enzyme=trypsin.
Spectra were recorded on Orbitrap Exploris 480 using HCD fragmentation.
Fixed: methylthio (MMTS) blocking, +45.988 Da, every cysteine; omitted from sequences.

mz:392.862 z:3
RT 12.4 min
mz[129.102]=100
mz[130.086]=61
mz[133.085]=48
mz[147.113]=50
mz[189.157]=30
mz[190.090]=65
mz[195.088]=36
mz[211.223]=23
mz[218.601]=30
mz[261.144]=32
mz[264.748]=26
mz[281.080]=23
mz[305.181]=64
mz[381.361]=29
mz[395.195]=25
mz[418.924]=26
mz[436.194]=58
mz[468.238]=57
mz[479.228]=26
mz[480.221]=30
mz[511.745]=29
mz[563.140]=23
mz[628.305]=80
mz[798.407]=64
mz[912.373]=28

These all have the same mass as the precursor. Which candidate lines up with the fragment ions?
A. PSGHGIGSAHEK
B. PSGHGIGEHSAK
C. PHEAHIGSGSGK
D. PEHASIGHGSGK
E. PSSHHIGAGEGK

Option B: PSGHGIGEHSAK.

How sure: very strong
Peak assignments: 129.10 (y1-H2O+); 130.09 (y1-NH3+); 147.11 (y1+); 190.09 (b4++); 195.09 (int. GH); 218.60 (b5++); 305.18 (y3+); 436.19 (b5+); 468.24 (y9++); 480.22 (b10++); 628.31 (y6+); 798.41 (y8+)